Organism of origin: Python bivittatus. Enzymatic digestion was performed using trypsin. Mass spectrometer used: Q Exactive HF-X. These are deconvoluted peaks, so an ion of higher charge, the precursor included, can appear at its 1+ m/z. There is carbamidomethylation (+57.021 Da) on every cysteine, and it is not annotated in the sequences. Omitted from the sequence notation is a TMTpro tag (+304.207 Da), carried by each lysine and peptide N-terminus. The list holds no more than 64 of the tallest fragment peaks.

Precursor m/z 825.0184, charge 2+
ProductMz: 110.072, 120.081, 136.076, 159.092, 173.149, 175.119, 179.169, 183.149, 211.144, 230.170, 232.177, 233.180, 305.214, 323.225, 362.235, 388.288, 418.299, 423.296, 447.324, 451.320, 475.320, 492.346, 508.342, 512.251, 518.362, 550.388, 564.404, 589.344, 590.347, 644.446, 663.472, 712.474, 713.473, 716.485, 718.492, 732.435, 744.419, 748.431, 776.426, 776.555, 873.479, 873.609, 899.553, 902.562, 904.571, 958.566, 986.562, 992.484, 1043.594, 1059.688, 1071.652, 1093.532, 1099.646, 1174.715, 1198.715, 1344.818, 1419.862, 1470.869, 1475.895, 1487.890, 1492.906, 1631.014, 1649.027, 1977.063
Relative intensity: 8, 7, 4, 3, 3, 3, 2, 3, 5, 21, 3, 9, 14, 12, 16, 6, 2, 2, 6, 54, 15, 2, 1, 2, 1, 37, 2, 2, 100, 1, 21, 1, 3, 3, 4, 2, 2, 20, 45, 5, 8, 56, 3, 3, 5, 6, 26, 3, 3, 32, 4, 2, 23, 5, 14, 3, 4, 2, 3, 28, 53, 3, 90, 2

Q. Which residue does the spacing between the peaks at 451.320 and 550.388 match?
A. Here the gap is 99.068, a match for valine (V) with its residue mass of 99.068.

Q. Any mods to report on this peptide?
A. No, none.

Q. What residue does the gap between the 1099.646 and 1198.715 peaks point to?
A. A gap of 99.069 fits valine (V), residue mass 99.068.

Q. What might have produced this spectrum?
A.
1) GLDWPLIVK 99%

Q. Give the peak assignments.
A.
- b3, 590.35
- prec, 1649.03
- y5, 873.61
- y1, 451.32
- b4, 776.43
- y2, 550.39
- y6, 1059.69
- b6, 986.56
- b7, 1099.65
- y3, 663.47
- a4, 748.43
- b1, 362.24
- b2, 475.32
- b8, 1198.72
- cleaved tag, 305.21
- b5, 873.48
- a2, 447.32
- a6, 958.57
- y4, 776.56
- y7, 1174.72
- PL internal, 211.14
- a7, 1071.65
- PL-CO internal, 183.15
- immonium W, 159.09
- PLIV internal, 423.30
- LDWP internal, 512.25

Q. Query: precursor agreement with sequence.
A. theoretical_mz=825.0177; error=+0.8 ppm.